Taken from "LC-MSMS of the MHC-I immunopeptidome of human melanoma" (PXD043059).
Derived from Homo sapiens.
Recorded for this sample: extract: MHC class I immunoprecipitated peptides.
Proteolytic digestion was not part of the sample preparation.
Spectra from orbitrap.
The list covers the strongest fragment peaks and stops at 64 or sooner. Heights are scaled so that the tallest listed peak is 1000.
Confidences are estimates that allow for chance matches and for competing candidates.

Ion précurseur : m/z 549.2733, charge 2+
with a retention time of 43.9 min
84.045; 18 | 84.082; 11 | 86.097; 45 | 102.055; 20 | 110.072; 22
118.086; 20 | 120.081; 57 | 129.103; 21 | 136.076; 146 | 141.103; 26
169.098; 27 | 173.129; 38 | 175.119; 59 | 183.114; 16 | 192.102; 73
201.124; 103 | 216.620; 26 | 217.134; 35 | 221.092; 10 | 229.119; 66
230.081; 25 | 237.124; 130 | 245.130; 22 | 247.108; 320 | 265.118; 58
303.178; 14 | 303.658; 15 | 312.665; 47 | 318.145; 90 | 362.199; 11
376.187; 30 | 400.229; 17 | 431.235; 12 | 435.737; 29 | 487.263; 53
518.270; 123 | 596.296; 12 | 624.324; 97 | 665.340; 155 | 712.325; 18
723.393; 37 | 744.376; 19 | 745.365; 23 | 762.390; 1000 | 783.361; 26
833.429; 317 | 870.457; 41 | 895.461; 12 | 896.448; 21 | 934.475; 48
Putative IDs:
#1 YTAPFSQQR | 99%
Molecular formula: C49H72N14O15
Theoretical neutral mass: 1096.5302 Da
Intensity explained: 74%
Bond coverage: 8 of 8
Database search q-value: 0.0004
Protein's organism: Homo sapiens
Order not fixed by the main ion series: none
Peak annotations:
84.045; 18 "Q-NH3 immonium" | 84.082; 11 "none" | 86.097; 45 "none" | 102.055; 20 "none" | 110.072; 22 "none"
118.086; 20 "none" | 120.081; 57 "F immonium" | 129.103; 21 "none" | 136.076; 146 "Y immonium" | 141.103; 26 "int(AP-CO)"
169.098; 27 "int(AP)" | 173.129; 38 "none" | 175.119; 59 "y1" | 183.114; 16 "none" | 192.102; 73 "none"
201.124; 103 "none" | 216.620; 26 "none" | 217.134; 35 "int(PF-CO)" | 221.092; 10 "none" | 229.119; 66 "none"
230.081; 25 "none" | 237.124; 130 "a2" | 245.130; 22 "int(PF)" | 247.108; 320 "b2-H2O" | 265.118; 58 "b2"
303.178; 14 "y2" | 303.658; 15 "none" | 312.665; 47 "none" | 318.145; 90 "b3-H2O" | 362.199; 11 "none"
376.187; 30 "none" | 400.229; 17 "none" | 431.235; 12 "y3" | 435.737; 29 "none" | 487.263; 53 "none"
518.270; 123 "y4" | 596.296; 12 "none" | 624.324; 97 "none" | 665.340; 155 "y5" | 712.325; 18 "none"
723.393; 37 "none" | 744.376; 19 "y6-H2O" | 745.365; 23 "y6-NH3" | 762.390; 1000 "y6" | 783.361; 26 "none"
833.429; 317 "y7" | 870.457; 41 "none" | 895.461; 12 "none" | 896.448; 21 "none" | 934.475; 48 "y8"
Probable co-eluting peptide: DIFVHSPQR, 2+, precursor 549.79. Ions: 229.12 b2, 376.19 b3, 400.23 y3, 487.26 y4, 624.32 y5, 723.39 y6, 870.46 y7